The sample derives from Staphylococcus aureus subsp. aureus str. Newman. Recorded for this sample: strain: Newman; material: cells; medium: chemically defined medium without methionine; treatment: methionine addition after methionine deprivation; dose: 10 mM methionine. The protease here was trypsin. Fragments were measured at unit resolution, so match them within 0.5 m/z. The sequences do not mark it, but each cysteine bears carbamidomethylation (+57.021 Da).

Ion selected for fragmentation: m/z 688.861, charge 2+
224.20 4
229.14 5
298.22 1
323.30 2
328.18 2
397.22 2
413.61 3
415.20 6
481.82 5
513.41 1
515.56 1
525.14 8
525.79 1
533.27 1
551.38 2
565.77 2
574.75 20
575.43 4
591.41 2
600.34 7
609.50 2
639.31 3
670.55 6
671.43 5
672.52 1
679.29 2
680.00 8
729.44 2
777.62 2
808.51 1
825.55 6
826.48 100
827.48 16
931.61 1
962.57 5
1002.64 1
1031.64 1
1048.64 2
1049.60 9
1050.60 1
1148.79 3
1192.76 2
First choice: VEVSK(+8)PESQAER(+10)
Assignment confidence: high
PTMs: a heavy SILAC label on K5 and a heavy SILAC label on R12 | Calculated monoisotopic mass: 1375.7062 Da | Share of listed intensity explained: 76% | Bond coverage: 7 of 11 | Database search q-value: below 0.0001 | Protein's organism: Staphylococcus aureus | Precursor neutral mass: 1375.707 Da
Assigned peaks:
224.20 4 ?
229.14 5 b(2)
298.22 1 ?
323.30 2 ?
328.18 2 b(3)
397.22 2 b(4)-H2O
413.61 3 ?
415.20 6 b(4)
481.82 5 y(8)++
513.41 1 ?
515.56 1 ?
525.14 8 ?
525.79 1 ?
533.27 1 ?
551.38 2 b(5)
565.77 2 ?
574.75 20 y(10)++
575.43 4 ?
591.41 2 ?
600.34 7 y(5)
609.50 2 ?
639.31 3 y(11)++
670.55 6 ?
671.43 5 ?
672.52 1 ?
679.29 2 ?
680.00 8 p-H2O++
729.44 2 y(6)
777.62 2 ?
808.51 1 ?
825.55 6 ?
826.48 100 y(7)
827.48 16 y(7) iso1
931.61 1 ?
962.57 5 y(8)
1002.64 1 ?
1031.64 1 ?
1048.64 2 ?
1049.60 9 y(9)
1050.60 1 y(9) iso1
1148.79 3 y(10)
1192.76 2 ?